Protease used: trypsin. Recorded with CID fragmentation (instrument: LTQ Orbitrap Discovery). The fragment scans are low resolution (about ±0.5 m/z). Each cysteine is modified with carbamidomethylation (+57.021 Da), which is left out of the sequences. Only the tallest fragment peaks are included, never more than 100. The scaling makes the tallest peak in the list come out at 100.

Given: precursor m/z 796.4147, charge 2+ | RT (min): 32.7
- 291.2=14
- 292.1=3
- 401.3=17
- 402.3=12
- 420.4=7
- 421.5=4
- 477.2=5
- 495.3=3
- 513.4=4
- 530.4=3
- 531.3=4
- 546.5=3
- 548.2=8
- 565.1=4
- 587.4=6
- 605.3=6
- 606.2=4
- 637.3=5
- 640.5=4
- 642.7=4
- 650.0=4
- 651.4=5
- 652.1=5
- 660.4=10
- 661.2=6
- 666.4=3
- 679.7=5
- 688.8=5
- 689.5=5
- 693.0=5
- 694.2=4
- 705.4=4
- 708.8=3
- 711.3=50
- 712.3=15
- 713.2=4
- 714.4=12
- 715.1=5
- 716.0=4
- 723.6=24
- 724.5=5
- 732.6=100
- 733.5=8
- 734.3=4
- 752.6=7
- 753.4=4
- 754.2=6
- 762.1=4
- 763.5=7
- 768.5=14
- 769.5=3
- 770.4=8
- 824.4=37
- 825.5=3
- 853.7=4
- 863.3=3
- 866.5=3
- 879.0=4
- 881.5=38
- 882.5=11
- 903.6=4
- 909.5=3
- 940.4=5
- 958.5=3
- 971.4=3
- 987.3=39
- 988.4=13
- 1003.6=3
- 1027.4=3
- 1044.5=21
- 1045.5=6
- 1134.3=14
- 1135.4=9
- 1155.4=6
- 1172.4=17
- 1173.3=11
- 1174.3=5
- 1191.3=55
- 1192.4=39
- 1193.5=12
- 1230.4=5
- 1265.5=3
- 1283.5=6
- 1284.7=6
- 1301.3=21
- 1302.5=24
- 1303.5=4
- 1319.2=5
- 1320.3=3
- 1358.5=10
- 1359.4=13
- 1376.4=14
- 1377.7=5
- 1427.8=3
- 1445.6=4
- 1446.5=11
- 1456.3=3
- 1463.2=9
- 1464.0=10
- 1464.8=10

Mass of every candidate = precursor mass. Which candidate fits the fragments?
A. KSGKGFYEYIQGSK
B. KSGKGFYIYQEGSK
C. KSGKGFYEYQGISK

Answer: B
Matched b and y fragment ions: 23 for A, 26 for B and 18 for C.

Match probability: 99%
Annotation: {"291.2": "y3+", "401.3": "b4+", "420.4": "y4+", "531.3": "y5-NH3+", "548.2": "y5+", "605.3": "b6+", "660.4": "y11++", "711.3": "y6+", "712.3": "y6+ iso1", "723.6": "b13++ or y13-H2O++", "732.6": "y13++", "768.5": "b7+", "769.5": "b7+ iso1", "824.4": "y7+", "825.5": "y7+ iso1", "881.5": "b8+", "882.5": "b8+ iso1", "987.3": "y8+", "988.4": "y8+ iso1", "1027.4": "b9-NH3+", "1044.5": "b9+", "1045.5": "b9+ iso1", "1134.3": "y9+", "1135.4": "y9+ iso1", "1172.4": "b10+", "1173.3": "b10+ iso1", "1191.3": "y10+", "1192.4": "y10+ iso1", "1283.5": "b11-H2O+", "1284.7": "b11-NH3+", "1302.5": "y11-NH3+", "1303.5": "y11-NH3+ iso1", "1358.5": "b12+"}